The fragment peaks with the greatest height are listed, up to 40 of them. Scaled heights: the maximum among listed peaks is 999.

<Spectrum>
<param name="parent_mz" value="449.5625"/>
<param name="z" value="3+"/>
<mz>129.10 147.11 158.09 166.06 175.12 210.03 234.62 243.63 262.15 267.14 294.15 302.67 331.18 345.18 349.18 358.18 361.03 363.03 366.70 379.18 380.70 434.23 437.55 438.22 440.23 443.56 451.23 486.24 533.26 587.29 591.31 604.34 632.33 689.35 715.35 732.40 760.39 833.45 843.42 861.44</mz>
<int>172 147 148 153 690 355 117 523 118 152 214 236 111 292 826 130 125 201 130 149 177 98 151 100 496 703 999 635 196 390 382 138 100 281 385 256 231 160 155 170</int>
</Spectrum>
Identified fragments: 175.12 -> y1 +R, 262.15 -> y2 +S, 349.18 -> y3 +S, 486.24 -> y4 +H, 243.63 -> y4^2, 587.29 -> y5 +T, 294.15 -> y5^2, 715.35 -> y7 +GA, 358.18 -> y7^2, 591.31 -> y12^2, 166.06 -> b1 +[+27.9949]-H, 379.18 -> b3 +GR, 533.26 -> b5 +PG, 267.14 -> b5^2, 632.33 -> b6 +V, 689.35 -> b7 +G, 345.18 -> b7^2, 760.39 -> b8 +A, 380.70 -> b8^2, 861.44 -> b9 +T, 158.09 -> y1-NH3, 331.18 -> y3-H2O, 234.62 -> y4-H2O^2, 843.42 -> b9-H2O, 604.34 -> a6, 732.40 -> a8, 833.45 -> a9, 443.56 -> precursor-H2O^3
Sequences that fit:
#1 [+27.9949]-HGRPGVGATHSSR, 85%
Mods: formylation on the N-terminus
Chemical formula: C54H87N23O18
Mass error: +4.2 ppm
Intensity explained: 71%
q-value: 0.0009
Measured neutral mass: 1345.666 Da

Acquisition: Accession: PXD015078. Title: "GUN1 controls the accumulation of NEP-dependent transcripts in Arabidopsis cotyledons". The sample is from Arabidopsis thaliana. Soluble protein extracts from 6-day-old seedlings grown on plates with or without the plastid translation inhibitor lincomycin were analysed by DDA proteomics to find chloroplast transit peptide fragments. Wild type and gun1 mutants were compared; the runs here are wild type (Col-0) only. Sample details: strain: Col-0; genotype: wild type; material: seedlings (cotyledons); treatment: lincomycin; time: 6 days after sowing; extract: soluble protein fraction. The protease used was trypsin. The mass spectrometer used for acquisition was Q Exactive.